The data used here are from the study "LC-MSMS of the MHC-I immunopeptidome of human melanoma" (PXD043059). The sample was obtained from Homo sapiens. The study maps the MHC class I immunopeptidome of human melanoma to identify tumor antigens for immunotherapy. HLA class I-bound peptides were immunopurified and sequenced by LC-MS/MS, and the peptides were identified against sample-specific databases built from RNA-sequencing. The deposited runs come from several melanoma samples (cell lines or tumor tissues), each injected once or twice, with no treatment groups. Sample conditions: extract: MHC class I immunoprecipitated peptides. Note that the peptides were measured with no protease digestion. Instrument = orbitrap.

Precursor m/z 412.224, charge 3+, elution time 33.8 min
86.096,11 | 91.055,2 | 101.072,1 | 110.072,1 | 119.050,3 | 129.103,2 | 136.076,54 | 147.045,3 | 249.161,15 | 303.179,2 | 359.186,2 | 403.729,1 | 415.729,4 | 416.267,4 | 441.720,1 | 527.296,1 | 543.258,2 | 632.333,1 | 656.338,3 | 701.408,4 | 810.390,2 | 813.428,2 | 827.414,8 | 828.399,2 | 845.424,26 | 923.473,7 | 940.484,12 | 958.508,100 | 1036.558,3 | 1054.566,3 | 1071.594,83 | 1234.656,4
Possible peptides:
- YLQEREQRL - high, 99%
Mods: none
Formula: C53H87N17O17
Explained intensity: 78%
Backbone bonds with an ion: 5 of 8
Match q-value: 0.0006
Source protein: Mitochondrial adenyl nucleotide antiporter SLC25A23 (SLC25A23, Q9BV35)
Order not shown by the fragments: R5-E6, Q7-L9
Matched peaks:
y(7)	958.508
y(8)	1071.594
Y immonium	136.076
a(2)	249.161
L/I immonium	86.096
y(5)	701.408
y(6)++	415.729
y(3)	416.267
prec	1234.656
y(8)-NH3	1054.566
int. QERE	543.258
y(6)-NH3	813.428
y(4)-H2O	527.296
Q immonium	101.072